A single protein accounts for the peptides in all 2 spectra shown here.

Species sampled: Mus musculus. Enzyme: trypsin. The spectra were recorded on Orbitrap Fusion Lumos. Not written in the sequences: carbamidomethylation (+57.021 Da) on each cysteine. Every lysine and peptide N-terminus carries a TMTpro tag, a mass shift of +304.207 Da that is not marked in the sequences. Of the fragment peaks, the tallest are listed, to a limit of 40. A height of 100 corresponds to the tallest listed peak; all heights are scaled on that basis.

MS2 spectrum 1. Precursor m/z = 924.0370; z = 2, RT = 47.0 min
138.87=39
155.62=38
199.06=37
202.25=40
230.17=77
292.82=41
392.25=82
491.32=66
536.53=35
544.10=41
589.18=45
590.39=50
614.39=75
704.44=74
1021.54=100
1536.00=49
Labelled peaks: 392.25 is b1 | 491.32 is b2 | 590.39 is b3 | 614.39 is y2 | 704.44 is b4 | 1021.54 is b7
Sequence: SVVNMADVIYK
Reliability: 99%

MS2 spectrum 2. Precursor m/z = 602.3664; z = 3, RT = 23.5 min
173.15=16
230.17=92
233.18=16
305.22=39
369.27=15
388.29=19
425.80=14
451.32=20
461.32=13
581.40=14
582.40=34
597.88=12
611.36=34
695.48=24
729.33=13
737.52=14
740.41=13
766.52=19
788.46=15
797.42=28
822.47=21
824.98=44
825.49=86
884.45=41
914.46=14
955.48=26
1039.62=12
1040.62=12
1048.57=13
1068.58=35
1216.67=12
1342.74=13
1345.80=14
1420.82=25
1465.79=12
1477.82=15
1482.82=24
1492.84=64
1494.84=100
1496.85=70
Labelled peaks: 305.22 is whole tag | 369.27 is b1(2+) | 425.80 is b2(2+) | 451.32 is y1 | 461.32 is b3(2+) | 597.88 is b6(2+) | 611.36 is y2 | 737.52 is b1 | 740.41 is y3 | 797.42 is y4 | 884.45 is y5 | 955.48 is y6 | 1068.58 is y7
Sequence: KLASGECK
Reliability: 99%

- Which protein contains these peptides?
  Disintegrin and metalloproteinase domain-containing protein 22 (Adam22, Q9R1V6).

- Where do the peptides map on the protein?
  SVVNMADVIYK (266-276), KLASGECK (384-391).

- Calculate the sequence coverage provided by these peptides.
  The covered part amounts to 19 of 904 residues (2%).